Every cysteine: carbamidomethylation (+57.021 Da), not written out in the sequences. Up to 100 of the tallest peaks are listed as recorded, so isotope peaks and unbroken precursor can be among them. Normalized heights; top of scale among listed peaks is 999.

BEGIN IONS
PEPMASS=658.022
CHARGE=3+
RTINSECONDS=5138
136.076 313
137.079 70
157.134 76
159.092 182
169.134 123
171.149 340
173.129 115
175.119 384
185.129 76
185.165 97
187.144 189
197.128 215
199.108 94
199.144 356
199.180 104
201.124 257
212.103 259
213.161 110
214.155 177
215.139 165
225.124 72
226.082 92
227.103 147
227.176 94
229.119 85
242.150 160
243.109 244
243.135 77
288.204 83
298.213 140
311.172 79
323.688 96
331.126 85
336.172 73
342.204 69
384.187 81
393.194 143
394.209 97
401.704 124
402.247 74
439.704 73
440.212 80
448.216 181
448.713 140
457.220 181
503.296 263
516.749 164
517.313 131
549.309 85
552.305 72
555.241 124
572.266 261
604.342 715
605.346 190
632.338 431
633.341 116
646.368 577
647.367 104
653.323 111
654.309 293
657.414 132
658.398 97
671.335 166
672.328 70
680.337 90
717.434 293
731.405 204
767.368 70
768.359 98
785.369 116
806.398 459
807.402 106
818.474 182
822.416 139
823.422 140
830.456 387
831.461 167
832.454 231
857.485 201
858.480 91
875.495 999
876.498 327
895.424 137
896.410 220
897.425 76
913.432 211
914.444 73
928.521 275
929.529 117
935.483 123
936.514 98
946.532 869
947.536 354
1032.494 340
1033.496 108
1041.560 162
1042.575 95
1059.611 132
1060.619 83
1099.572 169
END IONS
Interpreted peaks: 875.495 [y8]; 946.532 [y9]; 604.342 [y5]; 175.119 [y1]; 947.536 [y9 isotope]; 876.498 [y8 isotope]; 654.309 [b6-NH3]; 928.521 [y9-H2O]; 503.296 [y4]; 572.266 [b5]; 896.410 [b8-NH3]; 913.432 [b8]; 857.485 [y8-H2O]; 605.346 [y5 isotope]; 818.474 [y7]; 214.155 [a2]; 671.335 [b6]; 242.150 [b2]; 895.424 [b8-H2O]; 1059.611 [y10]; 555.241 [b5-NH3]; 929.529 [y9-H2O isotope]; 653.323 [b6-H2O]; 768.359 [b7-NH3]; 331.126 [TDN internal]; 288.204 [y2]; 1060.619 [y10 isotope]; 440.212 [b4-H2O]; 225.124 [b2-NH3]; 767.368 [b7-H2O]
Match: QLTDNVNQLAGTLTSQLR 99%
Backbone bonds with an ion: 11 of 17
Protein match: histidine kinase (MXAN_6735, Q1CXM1)
Taxon: Myxococcus xanthus
Residues the ladder does not order: Q1-L2, T3-N5, N7-Q8, T12-L13, S15-Q16
Likely interfering peptide: VVVLEWTNPECPFVQR, 3+, precursor 658.34. Ions: 199.144 [b2]; 298.213 [b3]; 402.247 [y3]; 646.368 [y5]; 806.398 [y6]; 1032.494 [y8]

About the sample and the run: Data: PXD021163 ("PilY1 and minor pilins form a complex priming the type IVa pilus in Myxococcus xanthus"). organism=Myxococcus xanthus DK 1622. Sample details: strain: DK1622 derivative. Proteins were cut into peptides with trypsin. Instrument | Q Exactive.